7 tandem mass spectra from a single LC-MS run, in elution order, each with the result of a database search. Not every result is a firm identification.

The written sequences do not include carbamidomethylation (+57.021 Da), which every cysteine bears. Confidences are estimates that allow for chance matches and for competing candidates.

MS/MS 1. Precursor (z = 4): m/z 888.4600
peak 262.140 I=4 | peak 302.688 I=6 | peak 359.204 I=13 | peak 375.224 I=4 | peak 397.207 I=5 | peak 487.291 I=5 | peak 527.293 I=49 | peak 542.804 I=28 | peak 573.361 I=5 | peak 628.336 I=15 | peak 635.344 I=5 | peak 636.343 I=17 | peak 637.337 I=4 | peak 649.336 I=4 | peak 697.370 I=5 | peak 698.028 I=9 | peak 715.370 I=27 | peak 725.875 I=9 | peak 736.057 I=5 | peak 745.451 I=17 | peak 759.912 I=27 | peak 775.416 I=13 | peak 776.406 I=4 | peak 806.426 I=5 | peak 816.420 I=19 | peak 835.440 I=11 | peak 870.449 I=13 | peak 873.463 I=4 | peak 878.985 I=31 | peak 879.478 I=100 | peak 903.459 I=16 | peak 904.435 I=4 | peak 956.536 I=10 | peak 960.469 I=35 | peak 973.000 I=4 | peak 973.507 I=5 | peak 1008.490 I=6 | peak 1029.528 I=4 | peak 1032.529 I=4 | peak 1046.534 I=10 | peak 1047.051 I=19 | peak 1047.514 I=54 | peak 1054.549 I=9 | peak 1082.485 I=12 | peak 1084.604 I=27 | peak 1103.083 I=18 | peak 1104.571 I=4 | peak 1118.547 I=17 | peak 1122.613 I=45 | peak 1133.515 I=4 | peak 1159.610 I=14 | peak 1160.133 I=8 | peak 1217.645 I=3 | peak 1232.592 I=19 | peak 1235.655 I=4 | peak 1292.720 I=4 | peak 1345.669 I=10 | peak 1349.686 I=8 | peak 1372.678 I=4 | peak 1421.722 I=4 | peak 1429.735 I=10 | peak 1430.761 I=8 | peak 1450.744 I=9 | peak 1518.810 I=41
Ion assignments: 359.204 = y3; 527.293 = y5; 628.336 = y6; 715.370 = y7; 816.420 = y8; 903.459 = y9; 960.469 = y10; 1047.514 = y11; 1118.547 = y12; 1232.592 = y13; 1345.669 = y14; 973.507 = y29(3+); 870.449 = y34(4+); 745.451 = b7; 956.536 = b9; 1084.604 = b10; 542.804 = b10(2+); 973.000 = b19(2+); 1046.534 = b20(2+); 698.028 = b20(3+); 1103.083 = b21(2+); 1159.610 = b22(2+); 697.370 = y7-H2O; 1450.744 = y29-H2O(2+)
Plausible peptides:
1. ALGHRPIPNQPPTAAHTANFLLNASGSTSTPAPSR via the M+1 peak (toss-up, 45%)
2. ALGHRPIPNQPPTAAHTAN[Deamidated]FLLNASGSTSTPAPSR (toss-up, 45%)
Deamidation and a 13C precursor both add about 1 Da.
From protein: ATP-citrate synthase (ACLY, P53396)
Protein's organism: Homo sapiens
Neutral mass: 3549.811 Da (M+1 peak)
Probably co-isolated: QKPEGLPHISDVVLDK, charge 2, m/z 887.99; its peaks: 262.140 = y2; 375.224 = y3; 573.361 = y5; 775.416 = y7; 1122.613 = y10; 1292.720 = y12; 1518.810 = y14

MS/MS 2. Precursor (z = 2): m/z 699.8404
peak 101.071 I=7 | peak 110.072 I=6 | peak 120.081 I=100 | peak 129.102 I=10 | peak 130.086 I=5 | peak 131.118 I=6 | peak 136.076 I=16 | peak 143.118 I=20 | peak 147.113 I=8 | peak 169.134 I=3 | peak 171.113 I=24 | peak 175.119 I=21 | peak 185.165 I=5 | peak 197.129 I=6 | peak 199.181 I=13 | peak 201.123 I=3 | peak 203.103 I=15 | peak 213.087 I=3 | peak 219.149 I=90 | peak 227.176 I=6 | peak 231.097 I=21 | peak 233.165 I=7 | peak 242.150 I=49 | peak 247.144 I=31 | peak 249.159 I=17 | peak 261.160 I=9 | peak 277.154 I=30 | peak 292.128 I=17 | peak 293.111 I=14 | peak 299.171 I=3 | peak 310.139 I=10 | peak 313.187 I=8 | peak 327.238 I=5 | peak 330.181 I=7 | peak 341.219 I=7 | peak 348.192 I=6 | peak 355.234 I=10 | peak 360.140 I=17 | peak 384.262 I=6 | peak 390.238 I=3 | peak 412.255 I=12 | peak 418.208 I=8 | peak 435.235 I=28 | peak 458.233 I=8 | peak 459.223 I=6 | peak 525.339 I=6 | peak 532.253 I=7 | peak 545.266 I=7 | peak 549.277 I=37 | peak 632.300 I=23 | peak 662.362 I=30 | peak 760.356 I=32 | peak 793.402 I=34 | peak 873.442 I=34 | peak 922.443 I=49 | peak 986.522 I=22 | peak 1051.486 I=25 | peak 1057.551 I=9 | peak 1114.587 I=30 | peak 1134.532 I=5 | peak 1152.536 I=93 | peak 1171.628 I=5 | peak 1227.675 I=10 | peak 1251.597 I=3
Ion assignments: 175.119 = y1; 435.235 = y3; 549.277 = y4; 662.362 = y5; 793.402 = y6; 922.443 = y7; 1051.486 = y8; 1152.536 = y9; 1251.597 = y10; 247.144 = b2; 348.192 = b3; 418.208 = y3-NH3; 532.253 = y4-NH3; 1134.532 = y9-H2O; 330.181 = b3-H2O; 459.223 = b4-H2O; 219.149 = a2; 201.123 = internal-VT; 203.103 = internal-TE-CO; 213.087 = internal-TE-H2O; 231.097 = internal-TE; 360.140 = internal-TEE; 120.081 = Imm-F; 136.076 = Imm-Y
Plausible peptides:
1. FVTEEMINPYR (near certain, 99%)
PTMs: none
Formula: C63H95N15O19S
Precursor error: +0.9 ppm
From protein: Large neutral amino acids transporter small subunit 1 (SLC7A5, Q01650)
Protein's organism: Homo sapiens
Neutral mass: 1397.666 Da
Residues the ladder does not order: P9-Y10

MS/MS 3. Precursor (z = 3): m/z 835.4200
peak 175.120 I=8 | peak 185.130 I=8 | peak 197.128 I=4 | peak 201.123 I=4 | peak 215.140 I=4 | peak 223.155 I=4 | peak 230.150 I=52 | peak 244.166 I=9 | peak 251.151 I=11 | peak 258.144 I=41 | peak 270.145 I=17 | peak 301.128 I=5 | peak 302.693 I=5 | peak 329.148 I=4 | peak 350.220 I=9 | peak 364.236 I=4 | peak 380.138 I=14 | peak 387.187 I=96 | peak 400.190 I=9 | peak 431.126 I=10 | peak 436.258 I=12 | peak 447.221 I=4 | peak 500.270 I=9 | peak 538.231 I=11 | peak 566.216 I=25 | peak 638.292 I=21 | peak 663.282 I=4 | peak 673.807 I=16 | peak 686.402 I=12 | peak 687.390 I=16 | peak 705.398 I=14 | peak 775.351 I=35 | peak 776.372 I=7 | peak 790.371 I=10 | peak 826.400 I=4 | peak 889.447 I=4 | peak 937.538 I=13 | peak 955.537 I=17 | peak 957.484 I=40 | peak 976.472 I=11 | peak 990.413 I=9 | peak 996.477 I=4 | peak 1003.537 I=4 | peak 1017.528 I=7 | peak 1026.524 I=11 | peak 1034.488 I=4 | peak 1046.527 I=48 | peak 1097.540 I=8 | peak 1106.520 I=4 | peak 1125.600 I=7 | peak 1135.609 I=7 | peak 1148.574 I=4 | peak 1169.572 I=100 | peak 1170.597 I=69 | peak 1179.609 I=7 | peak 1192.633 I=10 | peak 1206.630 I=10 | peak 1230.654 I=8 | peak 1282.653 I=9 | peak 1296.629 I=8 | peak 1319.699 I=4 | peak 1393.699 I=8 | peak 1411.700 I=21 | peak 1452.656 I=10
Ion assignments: 447.221 = y4; 790.371 = y7; 976.472 = y9; 1452.656 = y13; 775.351 = y14(2+); 251.151 = b2; 686.402 = b6; 955.537 = b9; 937.538 = b9-H2O; 223.155 = a2
Plausible peptides:
1. IHPPQIPATPPSYESVDDINADK (very likely, 90%)
PTMs: none
Formula: C111H170N28O38
Precursor error: +6.0 ppm
From protein: IST1 homolog (IST1, P53990)
Protein's organism: Homo sapiens
Neutral mass: 2503.238 Da
Residues the ladder does not order: I1-H2, P3-I6, P7-T9, P11-E14, S15-V16, D17-I19, N20-K23

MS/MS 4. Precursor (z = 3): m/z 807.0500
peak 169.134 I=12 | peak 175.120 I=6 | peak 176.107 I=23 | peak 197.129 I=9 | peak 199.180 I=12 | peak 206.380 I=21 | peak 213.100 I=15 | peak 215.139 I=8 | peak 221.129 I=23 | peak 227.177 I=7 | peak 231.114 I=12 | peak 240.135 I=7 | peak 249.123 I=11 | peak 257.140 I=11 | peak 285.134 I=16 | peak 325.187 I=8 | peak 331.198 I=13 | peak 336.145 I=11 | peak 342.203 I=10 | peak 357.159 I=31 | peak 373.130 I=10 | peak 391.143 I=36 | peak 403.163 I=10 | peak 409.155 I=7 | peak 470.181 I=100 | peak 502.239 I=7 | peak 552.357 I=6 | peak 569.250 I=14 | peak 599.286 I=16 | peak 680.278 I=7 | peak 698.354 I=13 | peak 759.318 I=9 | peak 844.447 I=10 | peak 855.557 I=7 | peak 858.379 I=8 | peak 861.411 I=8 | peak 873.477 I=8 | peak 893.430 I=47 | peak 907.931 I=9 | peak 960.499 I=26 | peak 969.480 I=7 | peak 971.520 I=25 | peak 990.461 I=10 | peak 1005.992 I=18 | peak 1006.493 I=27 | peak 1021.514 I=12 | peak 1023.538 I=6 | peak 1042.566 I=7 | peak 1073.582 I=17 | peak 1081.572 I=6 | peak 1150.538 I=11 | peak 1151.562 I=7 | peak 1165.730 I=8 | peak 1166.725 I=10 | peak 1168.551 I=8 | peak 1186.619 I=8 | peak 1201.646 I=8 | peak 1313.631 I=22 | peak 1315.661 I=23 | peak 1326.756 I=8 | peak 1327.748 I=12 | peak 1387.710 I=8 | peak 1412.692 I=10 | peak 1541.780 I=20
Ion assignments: 213.100 = y2; 373.130 = y3; 470.181 = y4; 569.250 = y5; 893.430 = y8; 1021.514 = y9; 1313.631 = y11; 1412.692 = y12; 907.931 = y15(2+); 1005.992 = y17(2+); 249.123 = b2; 409.155 = b3; 680.278 = y6-NH3; 231.114 = b2-H2O; 391.143 = b3-H2O; 221.129 = a2; 325.187 = internal-PVQ; 342.203 = internal-LEV; 357.159 = internal-CPV; 403.163 = internal-CLE; 599.286 = internal-PVCLE; 698.354 = internal-PVCLEV; 1006.493 = y17(2+)+i
Plausible peptides:
1. FTCPVCLEVYEKPVQVPCGH (near certain, 99%)
PTMs: only the fixed ones
Formula: C107H163N27O31S3
Precursor error: +4.6 ppm
From protein: E3 ubiquitin-protein ligase RNF114 (RNF114, Q9Y508)
Protein's organism: Homo sapiens
Neutral mass: 2418.128 Da
Residues the ladder does not order: F1-T2, P4-V5, C6-E8, Y10-E11, P13-Q15, G19-H20

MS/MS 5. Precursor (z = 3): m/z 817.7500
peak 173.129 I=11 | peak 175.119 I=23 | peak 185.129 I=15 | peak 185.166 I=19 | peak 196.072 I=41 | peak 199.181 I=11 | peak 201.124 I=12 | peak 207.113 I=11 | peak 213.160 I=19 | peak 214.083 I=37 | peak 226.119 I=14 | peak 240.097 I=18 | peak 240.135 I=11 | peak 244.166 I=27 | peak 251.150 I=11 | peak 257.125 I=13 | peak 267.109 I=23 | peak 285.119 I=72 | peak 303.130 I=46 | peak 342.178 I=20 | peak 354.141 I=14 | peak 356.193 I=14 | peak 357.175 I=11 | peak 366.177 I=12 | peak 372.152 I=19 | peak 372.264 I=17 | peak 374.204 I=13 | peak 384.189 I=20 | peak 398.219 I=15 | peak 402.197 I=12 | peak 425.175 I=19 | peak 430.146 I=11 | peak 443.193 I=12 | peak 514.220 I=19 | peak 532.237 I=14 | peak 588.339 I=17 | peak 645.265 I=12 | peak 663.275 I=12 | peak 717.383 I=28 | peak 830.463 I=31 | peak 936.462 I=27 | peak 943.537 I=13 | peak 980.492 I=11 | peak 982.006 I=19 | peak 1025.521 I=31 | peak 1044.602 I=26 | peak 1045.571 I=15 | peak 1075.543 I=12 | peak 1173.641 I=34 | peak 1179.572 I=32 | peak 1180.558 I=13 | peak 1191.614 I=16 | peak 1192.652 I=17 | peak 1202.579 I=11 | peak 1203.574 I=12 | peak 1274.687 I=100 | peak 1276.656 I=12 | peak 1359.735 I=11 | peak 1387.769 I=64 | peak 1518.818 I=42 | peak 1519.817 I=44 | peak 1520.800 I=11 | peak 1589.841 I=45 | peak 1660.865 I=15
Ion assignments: 244.166 = y2; 372.264 = y3; 588.339 = y5; 717.383 = y6; 830.463 = y7; 943.537 = y8; 1044.602 = y9; 1173.641 = y10; 1274.687 = y11; 1387.769 = y12; 1518.818 = y13; 1589.841 = y14; 1660.865 = y15; 982.006 = y19(2+); 1025.521 = y20(2+); 303.130 = b4; 402.197 = b5; 214.083 = b3-H2O; 285.119 = b4-H2O; 384.189 = b5-H2O; 374.204 = a5; 1519.817 = y13+i
Plausible peptides:
1. GSSAVSGGSTAAMITETIIETDKPK (near certain, 99%)
PTMs: none
Formula: C102H175N27O40S
Precursor error: +2.9 ppm
From protein: Coatomer subunit delta (ARCN1, P48444)
Protein's organism: Homo sapiens
Neutral mass: 2450.228 Da
Residues the ladder does not order: G1-A4, G7-T10, T21-D22, P24-K25

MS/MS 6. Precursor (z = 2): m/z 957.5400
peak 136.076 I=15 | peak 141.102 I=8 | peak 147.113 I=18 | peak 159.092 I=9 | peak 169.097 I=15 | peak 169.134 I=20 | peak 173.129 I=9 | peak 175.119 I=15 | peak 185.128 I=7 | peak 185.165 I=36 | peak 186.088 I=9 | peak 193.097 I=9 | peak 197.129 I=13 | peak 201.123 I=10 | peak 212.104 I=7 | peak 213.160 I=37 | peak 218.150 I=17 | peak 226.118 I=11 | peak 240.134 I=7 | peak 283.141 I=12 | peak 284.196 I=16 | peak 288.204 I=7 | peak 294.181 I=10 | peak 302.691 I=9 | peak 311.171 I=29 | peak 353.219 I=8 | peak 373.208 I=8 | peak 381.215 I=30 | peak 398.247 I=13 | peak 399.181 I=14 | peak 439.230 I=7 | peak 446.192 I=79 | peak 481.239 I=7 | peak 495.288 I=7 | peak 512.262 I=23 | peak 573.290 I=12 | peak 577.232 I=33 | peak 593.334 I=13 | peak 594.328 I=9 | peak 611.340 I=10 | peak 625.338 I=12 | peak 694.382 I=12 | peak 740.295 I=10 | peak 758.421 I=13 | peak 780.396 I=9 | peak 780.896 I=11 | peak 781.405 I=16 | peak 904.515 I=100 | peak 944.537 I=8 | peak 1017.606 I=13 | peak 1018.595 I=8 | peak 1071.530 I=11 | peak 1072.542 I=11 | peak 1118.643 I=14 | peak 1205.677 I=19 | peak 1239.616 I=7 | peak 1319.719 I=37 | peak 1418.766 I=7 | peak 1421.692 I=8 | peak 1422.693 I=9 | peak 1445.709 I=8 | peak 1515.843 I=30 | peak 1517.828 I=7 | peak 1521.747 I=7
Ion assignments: 147.113 = y1; 294.181 = y2; 593.334 = y5; 694.382 = y6; 904.515 = y8; 1017.606 = y9; 1118.643 = y10; 1205.677 = y11; 1319.719 = y12; 1418.766 = y13; 1515.843 = y14; 758.421 = y14(2+); 213.160 = b2; 284.196 = b3; 398.247 = b4; 495.288 = b5; 594.328 = y11-H2O(2+); 381.215 = b4-NH3; 185.165 = a2; 169.134 = internal-PV-CO; 185.128 = internal-IA; 186.088 = internal-AN; 197.129 = internal-PV; 212.104 = internal-NP; 283.141 = internal-ANP; 311.171 = internal-NPV; 611.340 = internal-PITAEV
Plausible peptides:
1. VIANPVNSTIPITAEVFK via the M+1 peak (very likely, 90%)
PTMs: none
Formula: C88H145N21O26
From protein: Malate dehydrogenase, mitochondrial (MDH2, P40926)
Protein's organism: Homo sapiens
Neutral mass: 1913.065 Da (M+1 peak)
Residues the ladder does not order: V1-I2, P11-I12, A14-V16

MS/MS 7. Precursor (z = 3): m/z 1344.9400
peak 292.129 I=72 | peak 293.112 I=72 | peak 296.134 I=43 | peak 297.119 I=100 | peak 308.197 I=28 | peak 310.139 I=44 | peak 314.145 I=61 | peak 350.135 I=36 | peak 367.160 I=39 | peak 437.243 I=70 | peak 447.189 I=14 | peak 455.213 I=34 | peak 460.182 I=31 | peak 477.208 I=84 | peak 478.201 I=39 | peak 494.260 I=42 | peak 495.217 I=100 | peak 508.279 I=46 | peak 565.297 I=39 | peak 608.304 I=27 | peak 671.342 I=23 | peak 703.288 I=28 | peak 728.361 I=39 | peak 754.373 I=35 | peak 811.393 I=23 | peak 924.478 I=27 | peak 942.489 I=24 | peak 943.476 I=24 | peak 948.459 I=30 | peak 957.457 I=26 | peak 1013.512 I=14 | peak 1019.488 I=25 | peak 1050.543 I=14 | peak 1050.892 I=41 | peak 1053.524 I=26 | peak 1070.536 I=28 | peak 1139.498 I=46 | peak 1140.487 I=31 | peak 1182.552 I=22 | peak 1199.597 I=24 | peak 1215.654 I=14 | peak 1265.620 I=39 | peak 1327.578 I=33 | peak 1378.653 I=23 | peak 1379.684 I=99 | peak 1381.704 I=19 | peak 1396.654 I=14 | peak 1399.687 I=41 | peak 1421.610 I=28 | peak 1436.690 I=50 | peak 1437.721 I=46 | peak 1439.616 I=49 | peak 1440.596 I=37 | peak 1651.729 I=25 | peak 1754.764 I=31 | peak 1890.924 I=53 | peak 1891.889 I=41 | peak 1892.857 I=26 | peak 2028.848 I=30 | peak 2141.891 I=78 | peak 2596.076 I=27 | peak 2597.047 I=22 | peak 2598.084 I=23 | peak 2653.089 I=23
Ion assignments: 310.139 = y2; 367.160 = y3; 495.217 = y4; 608.304 = y5; 1379.684 = y12; 1436.690 = y13; 1890.924 = y17; 1439.616 = b14; 1754.764 = b17; 2141.891 = b20; 2596.076 = b24; 2653.089 = b25; 292.129 = y2-H2O; 293.112 = y2-NH3; 350.135 = y3-NH3; 477.208 = y4-H2O; 1265.620 = y11-NH3; 478.201 = b5-H2O; 1421.610 = b14-H2O; 308.197 = internal-PPL; 314.145 = internal-QGQ; 455.213 = internal-PDLE; 508.279 = internal-PPLEA; 671.342 = internal-PPLEAY; 703.288 = internal-PSMCLN
Plausible peptides:
1. YSTGSDSASFPHTTPSMCLNPDLEGPPLEAYTIQGQY via the M+1 peak (very likely, 90%)
PTMs: only the fixed ones
Formula: C176H259N43O62S2
From protein: Poly(rC)-binding protein 2 (PCBP2, Q15366)
Protein's organism: Homo sapiens
Neutral mass: 4031.798 Da (M+1 peak)
Residues the ladder does not order: Y1-T14, P15-M17, C18-N20, P21-E24, P26-T32, Q36-Y37

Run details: The sample was obtained from Homo sapiens. Sample conditions: strain: OVISE; material: cultured cells; genotype: ARID1A mutant with tet-inducible wild-type ARID1A; treatment: doxycycline (ARID1A induction); dose: 1 µg/ml; time: 96 h; medium: RPMI 1640 with 10% fetal calf serum. Precursor fragmentation: HCD.